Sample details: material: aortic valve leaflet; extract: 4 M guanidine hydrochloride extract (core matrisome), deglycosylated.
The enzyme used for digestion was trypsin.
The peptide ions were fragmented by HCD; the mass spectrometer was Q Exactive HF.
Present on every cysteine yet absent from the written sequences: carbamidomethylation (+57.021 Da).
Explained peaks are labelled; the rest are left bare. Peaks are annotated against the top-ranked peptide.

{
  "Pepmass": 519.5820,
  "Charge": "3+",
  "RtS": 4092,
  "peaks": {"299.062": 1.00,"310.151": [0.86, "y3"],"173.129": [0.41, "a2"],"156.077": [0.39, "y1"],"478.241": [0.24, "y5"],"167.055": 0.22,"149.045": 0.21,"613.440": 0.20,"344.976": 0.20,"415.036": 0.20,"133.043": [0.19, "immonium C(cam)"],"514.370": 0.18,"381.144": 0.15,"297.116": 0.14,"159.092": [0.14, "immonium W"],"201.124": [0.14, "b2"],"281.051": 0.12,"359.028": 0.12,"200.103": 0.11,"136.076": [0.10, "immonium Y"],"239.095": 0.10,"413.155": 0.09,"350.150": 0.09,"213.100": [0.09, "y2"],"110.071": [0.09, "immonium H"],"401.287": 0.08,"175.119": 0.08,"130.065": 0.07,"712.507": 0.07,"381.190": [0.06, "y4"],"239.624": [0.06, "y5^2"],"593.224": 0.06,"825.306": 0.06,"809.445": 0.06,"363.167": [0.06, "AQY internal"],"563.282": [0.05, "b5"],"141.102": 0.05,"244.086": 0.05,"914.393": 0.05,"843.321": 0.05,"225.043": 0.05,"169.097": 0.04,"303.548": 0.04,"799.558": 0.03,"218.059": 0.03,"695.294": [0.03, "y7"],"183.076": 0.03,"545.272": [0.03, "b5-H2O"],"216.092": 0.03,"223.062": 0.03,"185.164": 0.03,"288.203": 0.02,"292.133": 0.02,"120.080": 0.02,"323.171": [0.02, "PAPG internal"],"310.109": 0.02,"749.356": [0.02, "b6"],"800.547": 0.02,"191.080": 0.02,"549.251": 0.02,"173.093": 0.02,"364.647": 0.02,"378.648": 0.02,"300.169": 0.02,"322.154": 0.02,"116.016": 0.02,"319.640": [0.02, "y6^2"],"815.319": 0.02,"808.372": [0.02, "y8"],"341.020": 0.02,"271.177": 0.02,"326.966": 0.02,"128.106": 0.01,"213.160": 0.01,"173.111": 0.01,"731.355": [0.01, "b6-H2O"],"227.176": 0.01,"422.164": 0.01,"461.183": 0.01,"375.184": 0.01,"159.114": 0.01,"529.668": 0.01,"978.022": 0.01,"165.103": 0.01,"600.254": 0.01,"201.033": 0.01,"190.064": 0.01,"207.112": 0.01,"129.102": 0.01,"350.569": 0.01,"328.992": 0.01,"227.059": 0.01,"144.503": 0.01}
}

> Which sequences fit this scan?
{"SIAQYWLGCPAPGH": "near certain"}

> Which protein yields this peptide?
Vitronectin (VTN, P04004), residues 464 to 477.

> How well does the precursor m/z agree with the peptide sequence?
The calculated m/z is 519.5820, so the error is 0.0 ppm.

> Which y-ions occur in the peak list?
y1, y2, y3, y4, y5, y6, y7 and y8.

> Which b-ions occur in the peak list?
b2, b5 and b6.